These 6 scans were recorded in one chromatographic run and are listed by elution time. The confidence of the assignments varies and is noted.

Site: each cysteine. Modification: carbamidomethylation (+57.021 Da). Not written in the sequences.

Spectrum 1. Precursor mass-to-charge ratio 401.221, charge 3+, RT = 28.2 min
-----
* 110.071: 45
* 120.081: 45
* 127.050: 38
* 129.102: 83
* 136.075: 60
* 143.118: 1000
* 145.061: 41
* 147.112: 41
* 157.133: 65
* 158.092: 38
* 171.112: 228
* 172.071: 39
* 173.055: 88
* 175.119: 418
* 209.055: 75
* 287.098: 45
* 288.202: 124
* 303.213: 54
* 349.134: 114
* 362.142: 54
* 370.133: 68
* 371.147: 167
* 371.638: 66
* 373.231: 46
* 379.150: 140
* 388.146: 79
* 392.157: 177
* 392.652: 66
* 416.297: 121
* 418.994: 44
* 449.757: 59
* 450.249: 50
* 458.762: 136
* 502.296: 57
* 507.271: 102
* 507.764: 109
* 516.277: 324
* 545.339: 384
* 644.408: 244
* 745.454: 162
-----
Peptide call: no confident match

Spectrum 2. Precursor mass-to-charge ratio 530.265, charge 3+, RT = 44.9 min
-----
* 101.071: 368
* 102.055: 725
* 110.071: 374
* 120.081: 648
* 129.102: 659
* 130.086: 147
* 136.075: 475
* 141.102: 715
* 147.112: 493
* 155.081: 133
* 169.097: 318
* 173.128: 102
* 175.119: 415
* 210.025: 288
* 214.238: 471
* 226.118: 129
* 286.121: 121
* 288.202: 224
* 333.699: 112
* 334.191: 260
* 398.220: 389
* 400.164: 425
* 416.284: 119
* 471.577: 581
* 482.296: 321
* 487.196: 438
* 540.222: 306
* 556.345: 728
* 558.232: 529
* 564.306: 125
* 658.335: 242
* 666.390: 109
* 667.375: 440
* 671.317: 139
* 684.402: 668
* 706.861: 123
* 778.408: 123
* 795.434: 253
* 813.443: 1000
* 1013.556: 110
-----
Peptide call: TVLQQQPIPM[Oxidation]M[Oxidation]DR
ID confidence: 30%
Other contenders: EEIGEGNAARPSVMK at M+1 - 5%; something else - 65%
More than one peptide fits the precursor and some of the fragments.
Peaks accounted for (first sequence): [(175.119, "y1"), (101.071, "Imm-Q"), (795.434, "b7"), (778.408, "b7-NH3"), (173.128, "a2")]

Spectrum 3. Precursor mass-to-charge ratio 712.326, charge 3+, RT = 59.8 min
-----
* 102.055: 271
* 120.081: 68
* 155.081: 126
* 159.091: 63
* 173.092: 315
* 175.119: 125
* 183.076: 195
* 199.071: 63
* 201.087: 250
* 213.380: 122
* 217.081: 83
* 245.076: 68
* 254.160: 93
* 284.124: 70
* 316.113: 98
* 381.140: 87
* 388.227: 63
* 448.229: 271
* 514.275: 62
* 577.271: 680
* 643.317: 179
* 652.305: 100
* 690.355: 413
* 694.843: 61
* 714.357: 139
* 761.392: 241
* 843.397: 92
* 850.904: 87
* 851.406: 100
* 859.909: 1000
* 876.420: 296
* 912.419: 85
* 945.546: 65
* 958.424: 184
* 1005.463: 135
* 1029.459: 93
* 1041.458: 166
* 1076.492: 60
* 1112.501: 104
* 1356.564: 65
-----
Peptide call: no confident match

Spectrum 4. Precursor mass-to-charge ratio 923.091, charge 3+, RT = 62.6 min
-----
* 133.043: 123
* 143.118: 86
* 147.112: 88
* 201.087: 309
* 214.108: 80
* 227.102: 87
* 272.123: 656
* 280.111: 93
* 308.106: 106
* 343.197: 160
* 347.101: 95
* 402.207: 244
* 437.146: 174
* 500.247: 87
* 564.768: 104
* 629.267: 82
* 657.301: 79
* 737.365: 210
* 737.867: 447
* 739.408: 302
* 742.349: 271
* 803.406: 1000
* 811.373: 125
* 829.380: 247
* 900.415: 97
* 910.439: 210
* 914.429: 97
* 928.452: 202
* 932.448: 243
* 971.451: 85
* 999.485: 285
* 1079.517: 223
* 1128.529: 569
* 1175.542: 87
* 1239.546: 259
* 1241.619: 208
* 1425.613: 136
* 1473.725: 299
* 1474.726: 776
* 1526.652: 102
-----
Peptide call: no peptide assigned

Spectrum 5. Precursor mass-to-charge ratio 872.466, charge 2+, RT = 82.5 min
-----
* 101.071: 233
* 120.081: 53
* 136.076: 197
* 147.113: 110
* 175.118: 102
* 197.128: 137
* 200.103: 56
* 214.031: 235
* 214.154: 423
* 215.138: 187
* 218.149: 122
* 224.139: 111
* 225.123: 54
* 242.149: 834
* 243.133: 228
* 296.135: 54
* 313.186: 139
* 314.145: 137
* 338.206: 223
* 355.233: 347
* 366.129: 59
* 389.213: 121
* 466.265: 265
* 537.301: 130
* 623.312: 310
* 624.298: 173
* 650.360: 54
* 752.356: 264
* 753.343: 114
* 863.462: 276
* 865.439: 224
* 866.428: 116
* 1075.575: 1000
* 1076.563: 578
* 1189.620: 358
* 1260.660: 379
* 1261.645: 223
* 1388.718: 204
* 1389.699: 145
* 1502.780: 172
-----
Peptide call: QLLESLLAHYCQLR
ID confidence: 45%
Other contenders: something else - 55%
Peaks accounted for: [(242.149, "b2"), (214.154, "a2"), (1260.660, "y10"), (355.233, "b3"), (863.462, "prec-H2O²⁺"), (466.265, "b4-H2O"), (101.071, "a1"), (243.133, "internal-LE"), (338.206, "b3-NH3"), (136.076, "Imm-Y"), (215.138, "internal-LE-CO"), (1502.780, "y12"), (1389.699, "y11"), (224.139, "b2-H2O"), (175.118, "y1"), (225.123, "b2-NH3")]

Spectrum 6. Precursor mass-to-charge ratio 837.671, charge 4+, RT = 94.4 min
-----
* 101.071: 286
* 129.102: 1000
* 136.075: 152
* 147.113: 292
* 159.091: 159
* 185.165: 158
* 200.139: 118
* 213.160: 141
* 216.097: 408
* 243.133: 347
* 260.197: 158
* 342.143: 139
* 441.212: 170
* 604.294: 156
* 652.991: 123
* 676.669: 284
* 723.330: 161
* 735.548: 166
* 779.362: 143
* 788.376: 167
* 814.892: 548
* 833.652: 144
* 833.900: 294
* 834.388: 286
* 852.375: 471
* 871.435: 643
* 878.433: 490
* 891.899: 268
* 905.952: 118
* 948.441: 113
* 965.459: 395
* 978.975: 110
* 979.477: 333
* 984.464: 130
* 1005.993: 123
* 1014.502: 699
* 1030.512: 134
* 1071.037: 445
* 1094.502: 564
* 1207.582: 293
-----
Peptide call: unknown

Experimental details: The specimen is from Mus musculus. Experimental condition: material: brain lysate; extract: RNA pulldown eluate (biotin elution). Protein digestion was performed with trypsin. Instrument used: Q Exactive HF.